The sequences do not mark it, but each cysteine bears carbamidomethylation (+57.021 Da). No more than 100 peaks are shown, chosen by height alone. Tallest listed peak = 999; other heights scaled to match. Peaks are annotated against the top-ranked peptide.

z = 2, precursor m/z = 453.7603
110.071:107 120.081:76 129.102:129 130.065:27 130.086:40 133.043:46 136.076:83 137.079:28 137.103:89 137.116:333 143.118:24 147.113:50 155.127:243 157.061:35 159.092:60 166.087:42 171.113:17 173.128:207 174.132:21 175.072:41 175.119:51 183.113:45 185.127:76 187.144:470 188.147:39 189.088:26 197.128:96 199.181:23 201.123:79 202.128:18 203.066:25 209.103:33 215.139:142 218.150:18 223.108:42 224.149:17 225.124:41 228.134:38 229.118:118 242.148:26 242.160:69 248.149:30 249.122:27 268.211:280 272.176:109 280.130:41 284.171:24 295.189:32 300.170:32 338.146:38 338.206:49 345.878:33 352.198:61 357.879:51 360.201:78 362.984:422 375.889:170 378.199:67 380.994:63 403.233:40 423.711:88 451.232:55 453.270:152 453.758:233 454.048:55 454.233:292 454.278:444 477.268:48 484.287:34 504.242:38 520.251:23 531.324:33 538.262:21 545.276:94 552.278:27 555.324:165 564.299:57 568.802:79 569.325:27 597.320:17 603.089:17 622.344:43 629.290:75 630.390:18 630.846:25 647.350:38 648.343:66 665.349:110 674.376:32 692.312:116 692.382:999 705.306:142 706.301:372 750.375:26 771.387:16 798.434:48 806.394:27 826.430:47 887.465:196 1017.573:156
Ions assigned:
110.071  immonium H
137.116  y1-H2O
155.127  y1
187.144  a2
188.147  a2 isotope
197.128  b2-H2O
215.139  b2
224.149  y2-H2O
242.160  y2
338.146  int HAE
352.198  b3
403.233  y7++
451.232  int IHAE
453.758  prec++
484.287  y4
552.278  b5
555.324  y5
647.350  b6-H2O
674.376  y6-H2O
692.382  y6
First choice: TIHAELSK(+8.01)
Probability: 99%
PTMs: a heavy SILAC label on K8; Precursor error: -0.1 ppm; Backbone bonds with an ion: 7 of 7; Observed mass: 905.506 Da; Order taken from the database: none

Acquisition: The sample comes from Homo sapiens. Sample conditions: strain: Jurkat T cells with heavy-labelled Raji B cells; material: PD-1-OST affinity-purified complexes from cell lysate; extract: Strep-Tactin affinity purification. Proteolysis: trypsin. Acquisition instrument: Orbitrap Fusion Lumos. Fragments with a clear isotope pattern were recalculated as singly charged ions.